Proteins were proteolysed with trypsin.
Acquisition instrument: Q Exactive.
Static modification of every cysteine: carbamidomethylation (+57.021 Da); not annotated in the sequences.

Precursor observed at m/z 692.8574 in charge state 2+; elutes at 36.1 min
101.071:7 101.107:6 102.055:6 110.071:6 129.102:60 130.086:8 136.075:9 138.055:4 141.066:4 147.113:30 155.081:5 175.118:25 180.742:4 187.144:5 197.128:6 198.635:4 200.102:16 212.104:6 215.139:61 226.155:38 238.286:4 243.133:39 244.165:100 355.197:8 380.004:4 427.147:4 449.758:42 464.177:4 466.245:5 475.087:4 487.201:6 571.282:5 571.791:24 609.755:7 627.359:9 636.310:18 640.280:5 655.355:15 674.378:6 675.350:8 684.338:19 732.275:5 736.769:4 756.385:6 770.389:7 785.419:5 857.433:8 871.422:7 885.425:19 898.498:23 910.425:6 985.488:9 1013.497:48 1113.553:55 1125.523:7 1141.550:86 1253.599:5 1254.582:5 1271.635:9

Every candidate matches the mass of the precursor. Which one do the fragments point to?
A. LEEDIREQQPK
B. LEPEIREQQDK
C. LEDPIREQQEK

LEEDIREQQPK, candidate A.

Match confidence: near certain
Peak labels: 101.071 Imm-Q, 101.107 Imm-K, 102.055 Imm-E, 129.102 y1-H2O, 130.086 y1-NH3, 147.113 y1, 215.139 a2, 226.155 y2-H2O, 243.133 b2, 244.165 y2, 355.197 y3-NH3, 449.758 y7²⁺, 487.201 b4, 571.282 b9²⁺, 571.791 y9²⁺, 636.310 y10²⁺, 684.338 prec-NH3²⁺, 756.385 b6, 785.419 y6, 857.433 a7, 885.425 b7, 898.498 y7, 985.488 a8, 1013.497 b8, 1113.553 a9, 1141.550 b9, 1253.599 y10-H2O, 1254.582 y10-NH3, 1271.635 y10